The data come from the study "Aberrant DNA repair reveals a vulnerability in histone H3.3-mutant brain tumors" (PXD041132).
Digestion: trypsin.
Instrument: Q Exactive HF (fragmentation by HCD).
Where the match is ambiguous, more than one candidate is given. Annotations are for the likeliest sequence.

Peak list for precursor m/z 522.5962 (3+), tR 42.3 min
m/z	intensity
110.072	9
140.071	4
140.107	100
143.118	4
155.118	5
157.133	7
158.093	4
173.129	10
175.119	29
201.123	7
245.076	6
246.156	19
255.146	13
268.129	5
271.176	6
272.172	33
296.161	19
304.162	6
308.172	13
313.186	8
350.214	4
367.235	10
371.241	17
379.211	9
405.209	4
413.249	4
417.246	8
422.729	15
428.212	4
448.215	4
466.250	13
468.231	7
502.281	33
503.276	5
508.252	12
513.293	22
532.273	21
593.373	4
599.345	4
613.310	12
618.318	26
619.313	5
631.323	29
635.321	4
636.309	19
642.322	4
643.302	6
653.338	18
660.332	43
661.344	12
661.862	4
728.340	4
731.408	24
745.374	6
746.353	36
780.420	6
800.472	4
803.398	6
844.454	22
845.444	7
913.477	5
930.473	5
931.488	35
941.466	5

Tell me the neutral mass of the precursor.
1564.767 Da; that is (m/z − 1.00728) times 3.

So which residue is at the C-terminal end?
Arginine, i.e. R.

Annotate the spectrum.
{"y_1 +R": 175.119, "y_2 +P": 272.172, "y_3 +V": 371.241, "y_4 +M": 502.281, "y_5 +E": 631.323, "y_6 +D": 746.353, "y_7 +K(+56.03)": 930.473, "b_3 +LGH": 308.172, "b_4 +A": 379.211, "b_5 +E": 508.252, "b_6 +Q": 636.309, "b_8(2+) +K(+56.03)D": 468.231, "y_1-17": 158.093, "y_2-17": 255.146, "y_5-18": 613.310, "y_6-18": 728.340, "a_2": 143.118, "internal QK(+56.03)D": 428.212, "Imm-H": 110.072}

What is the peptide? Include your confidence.
LGHAEQK(+56.03)DEMVPR (good, 90%)

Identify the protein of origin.
Protein RCC2 (RCC2, Q9P258), residues 362 to 374.

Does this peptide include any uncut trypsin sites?
No.

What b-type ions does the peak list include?
b3, b4, b5, b6 and b8.

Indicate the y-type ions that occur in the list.
y1, y2, y3, y4, y5, y6 and y7.